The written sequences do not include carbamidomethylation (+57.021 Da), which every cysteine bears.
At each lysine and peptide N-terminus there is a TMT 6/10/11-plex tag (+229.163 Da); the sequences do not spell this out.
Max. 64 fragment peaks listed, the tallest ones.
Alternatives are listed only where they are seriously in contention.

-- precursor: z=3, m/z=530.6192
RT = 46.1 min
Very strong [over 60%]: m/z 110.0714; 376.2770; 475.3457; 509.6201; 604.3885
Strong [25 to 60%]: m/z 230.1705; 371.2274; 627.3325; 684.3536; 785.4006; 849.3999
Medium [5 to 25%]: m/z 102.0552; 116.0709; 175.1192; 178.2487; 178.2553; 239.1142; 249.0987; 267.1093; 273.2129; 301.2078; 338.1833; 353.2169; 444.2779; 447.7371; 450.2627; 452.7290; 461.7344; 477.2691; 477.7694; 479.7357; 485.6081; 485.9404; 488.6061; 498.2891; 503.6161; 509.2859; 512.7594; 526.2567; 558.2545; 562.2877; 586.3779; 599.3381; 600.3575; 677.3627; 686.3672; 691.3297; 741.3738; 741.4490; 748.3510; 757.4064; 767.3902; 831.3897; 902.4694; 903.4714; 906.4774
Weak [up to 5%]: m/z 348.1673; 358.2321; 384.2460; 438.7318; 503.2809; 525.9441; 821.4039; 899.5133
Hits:
- AM(+15.99)NEGTHEVK (99%)
Monoisotopic mass: 1588.8285 Da | Matched intensity: 67% | Bonds covered: 8 of 9 | Observed mass: 1588.836 Da | Residues whose order the peaks leave open: M2-N3
Interpreted peaks: 376.28 [y1 +K]; 475.35 [y2 +V]; 604.39 [y3 +E]; 741.45 [y4 +H]; 371.23 [y4^2]; 899.51 [y6 +GT]; 450.26 [y6^2]; 301.21 [b1 +A]; 562.29 [b3 +M(+15.99)N]; 691.33 [b4 +E]; 748.35 [b5 +G]; 849.40 [b6 +T]; 558.25 [b8^2 +HE]; 586.38 [y3-18]; 384.25 [b2-64]; 498.29 [b3-64]; 627.33 [b4-64]; 684.35 [b5-64]; 785.40 [b6-64]; 831.39 [b6-18]; 273.21 [a1]; 821.40 [a6]; 509.29 [precursor-64^3]; 239.11 [internal TH]; 249.10 [internal HE-18]; 267.11 [internal HE]; 102.06 [imm. E]; 110.07 [imm. H]; 230.17 [cleaved tag]

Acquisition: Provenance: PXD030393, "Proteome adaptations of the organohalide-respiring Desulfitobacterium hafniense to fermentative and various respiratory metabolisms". The sample was taken from Desulfitobacterium hafniense DCB-2. Sample details: strain: DCB-2; material: cells; extract: OFF-Gel peptide fraction; fraction: 03. Digestion protease: trypsin. Mass spectrometer Orbitrap Fusion Lumos, fragmentation HCD.